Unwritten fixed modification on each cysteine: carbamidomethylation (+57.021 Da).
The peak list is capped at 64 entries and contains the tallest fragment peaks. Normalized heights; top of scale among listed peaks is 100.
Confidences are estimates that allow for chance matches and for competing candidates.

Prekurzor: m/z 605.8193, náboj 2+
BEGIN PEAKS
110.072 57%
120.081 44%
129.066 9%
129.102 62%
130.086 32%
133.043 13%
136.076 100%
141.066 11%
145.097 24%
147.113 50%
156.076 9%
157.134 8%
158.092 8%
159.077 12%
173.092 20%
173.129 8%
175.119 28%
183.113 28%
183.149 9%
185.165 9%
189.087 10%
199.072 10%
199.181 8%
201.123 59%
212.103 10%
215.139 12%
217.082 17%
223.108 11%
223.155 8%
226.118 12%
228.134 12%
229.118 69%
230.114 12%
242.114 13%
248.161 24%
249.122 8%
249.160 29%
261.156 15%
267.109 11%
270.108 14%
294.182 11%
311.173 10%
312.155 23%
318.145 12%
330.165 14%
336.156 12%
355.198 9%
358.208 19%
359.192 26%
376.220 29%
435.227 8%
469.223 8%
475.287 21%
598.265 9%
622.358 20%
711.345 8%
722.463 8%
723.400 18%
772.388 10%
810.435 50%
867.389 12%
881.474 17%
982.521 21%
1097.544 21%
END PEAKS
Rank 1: IDTASTFVQTK
Probability: 99%
Molecular formula: C53H87N13O19
Calculated monoisotopic mass: 1209.6241 Da
Bond coverage: 10 of 10
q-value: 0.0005
Protein: Uncharacterized protein LOC118265808 isoform X1 (LOC118265808, A0A9R0CZK3)
Location: 663-673
Protein's organism: Spodoptera frugiperda
Neutral mass: 1209.624 Da
Labelled peaks:
BEGIN PEAKS
110.072 57% <n/a>
120.081 44% <F immonium>
129.066 9% <n/a>
129.102 62% <y1-H2O>
130.086 32% <y1-NH3>
133.043 13% <n/a>
136.076 100% <n/a>
141.066 11% <internal AS-H2O>
145.097 24% <internal TA-CO>
147.113 50% <y1>
156.076 9% <n/a>
157.134 8% <n/a>
158.092 8% <n/a>
159.077 12% <internal AS>
173.092 20% <internal TA>
173.129 8% <n/a>
175.119 28% <n/a>
183.113 28% <n/a>
183.149 9% <n/a>
185.165 9% <n/a>
189.087 10% <internal ST>
199.072 10% <internal DT-H2O>
199.181 8% <n/a>
201.123 59% <a2>
212.103 10% <internal QT-H2O>
215.139 12% <n/a>
217.082 17% <internal DT>
223.108 11% <n/a>
223.155 8% <n/a>
226.118 12% <n/a>
228.134 12% <internal VQ>
229.118 69% <b2>
230.114 12% <internal QT>
242.114 13% <n/a>
248.161 24% <y2>
249.122 8% <internal TF>
249.160 29% <n/a>
261.156 15% <n/a>
267.109 11% <n/a>
270.108 14% <n/a>
294.182 11% <n/a>
311.173 10% <n/a>
312.155 23% <b3-H2O>
318.145 12% <internal STF-H2O>
330.165 14% <b3>
336.156 12% <internal STF>
355.198 9% <n/a>
358.208 19% <y3-H2O>
359.192 26% <y3-NH3>
376.220 29% <y3>
435.227 8% <internal STFV>
469.223 8% <n/a>
475.287 21% <y4>
598.265 9% <n/a>
622.358 20% <y5>
711.345 8% <n/a>
722.463 8% <n/a>
723.400 18% <y6>
772.388 10% <n/a>
810.435 50% <y7>
867.389 12% <n/a>
881.474 17% <y8>
982.521 21% <y9>
1097.544 21% <y10>
END PEAKS

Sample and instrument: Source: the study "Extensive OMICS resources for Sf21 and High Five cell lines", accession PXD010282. Organisms in this study: Spodoptera frugiperda and Trichoplusia ni. The sample: strain: Sf21; material: cells; extract: tryptic peptides, high pH reversed-phase prefractionated; method: MaxQuant Andromeda peak list, HCD FTMS. Digestion was done with trypsin. Peaks come from MaxQuant's processed lists, in which most multiply charged fragments are given as 1+.